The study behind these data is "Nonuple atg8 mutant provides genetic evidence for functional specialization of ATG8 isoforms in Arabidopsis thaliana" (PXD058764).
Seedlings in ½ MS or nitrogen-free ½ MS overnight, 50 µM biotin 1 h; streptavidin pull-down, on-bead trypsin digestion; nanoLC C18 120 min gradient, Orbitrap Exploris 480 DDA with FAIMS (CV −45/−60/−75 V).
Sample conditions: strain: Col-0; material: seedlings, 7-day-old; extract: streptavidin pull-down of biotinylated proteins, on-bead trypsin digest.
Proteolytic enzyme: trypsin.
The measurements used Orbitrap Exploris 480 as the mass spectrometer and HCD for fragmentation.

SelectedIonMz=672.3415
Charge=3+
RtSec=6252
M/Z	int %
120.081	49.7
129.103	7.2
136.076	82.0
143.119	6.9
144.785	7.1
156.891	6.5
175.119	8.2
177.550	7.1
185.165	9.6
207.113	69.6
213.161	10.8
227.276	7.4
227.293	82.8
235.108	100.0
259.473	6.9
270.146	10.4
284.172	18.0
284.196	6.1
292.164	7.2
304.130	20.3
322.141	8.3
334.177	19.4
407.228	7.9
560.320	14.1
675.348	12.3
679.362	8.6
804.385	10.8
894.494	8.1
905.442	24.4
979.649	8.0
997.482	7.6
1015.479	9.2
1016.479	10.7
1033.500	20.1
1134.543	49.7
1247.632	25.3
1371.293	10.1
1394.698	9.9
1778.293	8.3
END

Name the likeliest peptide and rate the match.
* YAVLSSFLTQTEDYLHK [99%]

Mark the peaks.
* 120.081 = immonium F
* 129.103 = y1-H2O
* 136.076 = immonium Y
* 185.165 = VL-CO internal
* 207.113 = a2
* 213.161 = VL internal
* 235.108 = b2
* 284.172 = y2
* 284.196 = AVL internal
* 304.130 = SSF-H2O internal
* 322.141 = SSF internal
* 334.177 = b3
* 560.320 = y4
* 675.348 = y5
* 804.385 = y6
* 905.442 = y7
* 1015.479 = y8-H2O
* 1016.479 = y8-NH3
* 1033.500 = y8
* 1134.543 = y9
* 1247.632 = y10
* 1394.698 = y11

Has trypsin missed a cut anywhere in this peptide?
There are none.